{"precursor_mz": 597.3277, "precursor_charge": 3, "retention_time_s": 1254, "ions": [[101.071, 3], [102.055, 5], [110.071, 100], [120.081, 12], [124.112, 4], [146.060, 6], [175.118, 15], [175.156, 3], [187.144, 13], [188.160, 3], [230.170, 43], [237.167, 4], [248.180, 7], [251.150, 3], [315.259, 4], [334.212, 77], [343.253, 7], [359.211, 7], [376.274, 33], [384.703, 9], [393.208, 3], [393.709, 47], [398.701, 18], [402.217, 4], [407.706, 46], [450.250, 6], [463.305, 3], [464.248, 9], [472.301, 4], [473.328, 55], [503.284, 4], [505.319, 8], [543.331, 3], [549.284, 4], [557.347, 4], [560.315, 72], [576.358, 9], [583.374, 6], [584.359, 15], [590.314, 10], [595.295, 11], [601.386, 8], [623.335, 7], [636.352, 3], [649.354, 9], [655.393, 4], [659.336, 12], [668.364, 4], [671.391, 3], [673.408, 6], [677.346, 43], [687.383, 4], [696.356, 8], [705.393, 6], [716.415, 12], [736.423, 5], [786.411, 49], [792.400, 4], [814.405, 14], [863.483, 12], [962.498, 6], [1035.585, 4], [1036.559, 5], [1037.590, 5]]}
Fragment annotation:
| m/z | ion |
|---|---|
| 376.274 | y(1) +K(tmt) |
| 473.328 | y(2) +P |
| 237.167 | y(2)^2 |
| 601.386 | y(3) +Q |
| 716.415 | y(4) +D |
| 863.483 | y(5) +F |
| 343.253 | b(1) +(tmt)-L |
| 503.284 | b(2) +C(cam) |
| 590.314 | b(3) +S |
| 677.346 | b(4) +S |
| 814.405 | b(5) +H |
| 407.706 | b(5)^2 |
| 464.248 | b(6)^2 +L |
| 595.295 | b(8)^2 +FD |
| 583.374 | y(3)-H2O |
| 584.359 | y(3)-NH3 |
| 398.701 | b(5)-H2O^2 |
| 315.259 | a(1) |
| 649.354 | a(4) |
| 786.411 | a(5) |
| 251.150 | internal HL |
| 101.071 | Q immonium |
| 110.071 | H immonium |
| 120.081 | F immonium |
| 230.170 | whole tag |
Best hit: (tmt)-LC(cam)SSHLFDQPK(tmt)
ID confidence: almost certain
Could also be: none found
Modified residues: a TMT 6/10/11-plex tag on the N-terminus, carbamidomethylation on C2 and a TMT 6/10/11-plex tag on K11; Formula: C74[13C]8H130N18[15N]2O22S; Calculated monoisotopic mass: 1788.9598 Da; Mass error: +0.8 ppm; From protein: AKT-interacting protein (AKTIP, Q5ZJJ5); Protein positions: 219-229; Species: Gallus gallus; Neutral mass: 1788.961 Da; Order taken from the database: none

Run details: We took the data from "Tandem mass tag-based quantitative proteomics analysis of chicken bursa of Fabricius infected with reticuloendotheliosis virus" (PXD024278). Source organism: Gallus gallus. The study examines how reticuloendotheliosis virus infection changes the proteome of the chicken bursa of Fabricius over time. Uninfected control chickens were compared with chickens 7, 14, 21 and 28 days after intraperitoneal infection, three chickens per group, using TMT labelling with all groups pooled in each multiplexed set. Conditions of this sample: strain: specific-pathogen-free chicken; material: bursa of Fabricius; fraction: 8. The digest was prepared with trypsin. Setup: Q Exactive Plus, HCD.